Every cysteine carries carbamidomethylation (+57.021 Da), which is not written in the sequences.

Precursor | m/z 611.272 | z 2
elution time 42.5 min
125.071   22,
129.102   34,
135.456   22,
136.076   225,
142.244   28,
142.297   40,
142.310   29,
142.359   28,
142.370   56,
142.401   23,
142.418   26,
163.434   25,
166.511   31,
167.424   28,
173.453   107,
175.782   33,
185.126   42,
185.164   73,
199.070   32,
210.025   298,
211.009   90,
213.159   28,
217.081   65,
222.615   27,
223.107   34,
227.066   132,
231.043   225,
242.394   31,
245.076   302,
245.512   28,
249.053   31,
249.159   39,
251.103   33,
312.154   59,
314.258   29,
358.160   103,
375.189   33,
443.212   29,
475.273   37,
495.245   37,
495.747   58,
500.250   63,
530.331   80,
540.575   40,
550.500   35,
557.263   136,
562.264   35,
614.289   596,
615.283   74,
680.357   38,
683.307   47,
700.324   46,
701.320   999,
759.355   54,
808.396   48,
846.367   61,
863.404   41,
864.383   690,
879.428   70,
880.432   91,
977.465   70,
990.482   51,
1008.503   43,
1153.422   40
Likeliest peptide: EDIYSGGGGGGSR[+10.0083] [0.99]
Formula: C42[13C]6H74N12[15N]4O21; Calculated mass: 1220.5297 Da; Matched intensity: 60%; Backbone bonds with an ion: 7 of 12; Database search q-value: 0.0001; From protein: Heterogeneous nuclear ribonucleoprotein A0 (HNRNPA0, Q13151); Protein positions: 177-189; Organism: Homo sapiens; Neutral mass: 1220.529 Da; Order not fixed by the main ion series: E1-D2, G8-S12
Annotation:
imm. Y 136.076
y1 185.126
a2 217.081
int. YS-CO 223.107
b2-H2O 227.066
b2 245.076
int. YS 251.103
y3-NH3 312.154
b3 358.160
y6 500.250
y7 557.263
y8 614.289
y9-H2O 683.307
y9 701.320
y10-H2O 846.367
y10 864.383
y11 977.465

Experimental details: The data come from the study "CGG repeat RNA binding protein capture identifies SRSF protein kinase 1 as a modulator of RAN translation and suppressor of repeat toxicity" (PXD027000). The material is from Homo sapiens. Recorded for this sample: strain: HEK293T; material: cells; extract: FLAG pull-down of PP7-tagged RNA. Enzyme: trypsin. Instrument: Orbitrap Fusion (fragmentation by HCD).